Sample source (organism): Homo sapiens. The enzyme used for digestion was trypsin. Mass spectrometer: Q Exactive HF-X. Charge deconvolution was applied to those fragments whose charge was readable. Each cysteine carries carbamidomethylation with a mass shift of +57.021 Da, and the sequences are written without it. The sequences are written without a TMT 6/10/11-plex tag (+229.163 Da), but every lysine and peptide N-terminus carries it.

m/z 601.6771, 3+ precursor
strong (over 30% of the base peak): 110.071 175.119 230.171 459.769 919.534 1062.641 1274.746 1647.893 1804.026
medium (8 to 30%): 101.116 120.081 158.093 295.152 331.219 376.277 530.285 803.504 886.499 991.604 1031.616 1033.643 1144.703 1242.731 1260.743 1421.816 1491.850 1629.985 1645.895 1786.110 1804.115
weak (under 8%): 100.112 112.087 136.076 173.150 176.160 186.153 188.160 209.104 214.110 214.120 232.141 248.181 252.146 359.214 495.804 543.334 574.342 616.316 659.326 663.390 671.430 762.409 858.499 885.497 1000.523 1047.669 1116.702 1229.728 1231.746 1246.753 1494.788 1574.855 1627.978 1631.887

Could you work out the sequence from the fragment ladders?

The precursor, m/z 601.6771 with charge state 3+, has neutral mass 1802.009 Da.

From the C-terminus, the y series, with water plus one proton (19.018) as its origin:
y1 175.119: +156.101 = R
y? 530.285: +355.166 = a gap that this step does not resolve
y? 659.326: +129.041 = E
y? 885.497: +226.171 = perhaps L/I + L/I
y? 1000.523: +115.026 = D
What is left from the last y ion to MH+: 802.49 = a gap that this step does not resolve

For the b series, read from the N-terminus and start from a proton (1.007):
b1 331.219: +330.212 = T with the terminal +229.16
b3 803.504: +472.285 = tentatively D + K(+229.16), order unknown
b5 1031.616: +228.112 = tentatively D + L/I, or E + V, or M + P, order unknown
b6 1144.703: +113.087 = L/I
b? 1491.850: +347.147 = a gap that this step does not resolve
MH+ less water exceeds the last b ion by 293.16, corresponding to tentatively H + R, order unknown

b 1031.616 plus y 885.497 differs from the neutral mass plus two protons by 113.09 = L/I
b 1491.850 plus y 530.285 differs from the neutral mass plus two protons by 218.11 = tentatively A + F, order unknown
b 1491.850 plus y 175.119 differs from the neutral mass plus two protons by 137.06 = H

Together the steps give T[472.285 Da]DLLE[218.11 Da]HR, with each open stretch written as its mass. Each L may be isoleucine.

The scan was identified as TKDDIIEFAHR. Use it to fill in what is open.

K[+229.1629]D weighs 472.285, for the gap of 472.285.
FA weighs 218.106, for the gap of 218.11.
The peptide's calculated mass is 1802.009 Da.

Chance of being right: 99%
Annotated peaks: 110.071 (imm. H); 112.087 (imm. R-NH3); 120.081 (imm. F); 158.093 (y1-NH3); 175.119 (y1); 230.171 (whole tag); 295.152 (y2-NH3); 331.219 (b1); 459.769 (b4²⁺); 530.285 (y4); 659.326 (y5); 803.504 (b3); 885.497 (y7); 1000.523 (y8); 1031.616 (b5); 1116.702 (a6); 1144.703 (b6); 1491.850 (b9)